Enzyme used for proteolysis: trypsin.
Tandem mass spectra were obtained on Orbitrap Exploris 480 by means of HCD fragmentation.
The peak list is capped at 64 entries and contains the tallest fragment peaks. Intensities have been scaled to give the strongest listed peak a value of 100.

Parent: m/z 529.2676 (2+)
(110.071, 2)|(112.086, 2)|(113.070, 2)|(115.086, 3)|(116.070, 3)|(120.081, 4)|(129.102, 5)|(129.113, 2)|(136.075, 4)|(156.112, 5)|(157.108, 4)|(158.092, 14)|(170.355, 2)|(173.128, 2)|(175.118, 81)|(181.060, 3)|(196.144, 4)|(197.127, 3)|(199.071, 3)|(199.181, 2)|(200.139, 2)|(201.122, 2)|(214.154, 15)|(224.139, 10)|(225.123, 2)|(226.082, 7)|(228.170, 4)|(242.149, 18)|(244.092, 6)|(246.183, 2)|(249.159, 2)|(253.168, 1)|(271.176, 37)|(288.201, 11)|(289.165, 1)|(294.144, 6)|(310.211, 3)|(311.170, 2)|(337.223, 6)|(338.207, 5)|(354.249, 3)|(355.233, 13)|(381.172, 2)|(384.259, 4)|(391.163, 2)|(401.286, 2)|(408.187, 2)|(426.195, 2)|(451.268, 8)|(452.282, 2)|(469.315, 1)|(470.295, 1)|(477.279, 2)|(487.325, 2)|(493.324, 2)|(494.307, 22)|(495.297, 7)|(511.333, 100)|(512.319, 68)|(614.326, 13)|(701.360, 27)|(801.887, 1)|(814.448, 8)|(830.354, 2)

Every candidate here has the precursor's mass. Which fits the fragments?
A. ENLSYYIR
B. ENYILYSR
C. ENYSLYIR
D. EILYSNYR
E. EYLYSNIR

Option A. Totals of matched b and y ions: 7 for A, 3 for B, 5 for C, 1 for D and 2 for E.

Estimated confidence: 99%
Fragment ions:
175.118,y1
271.176,y2-NH3
701.360,y5
158.092,y1-NH3
614.326,y4
288.201,y2
814.448,y6
451.268,y3
226.082,b2-H2O
244.092,b2
157.108,y1-H2O
136.075,imm. Y
112.086,imm. R-NH3
426.195,b4-H2O
129.113,imm. R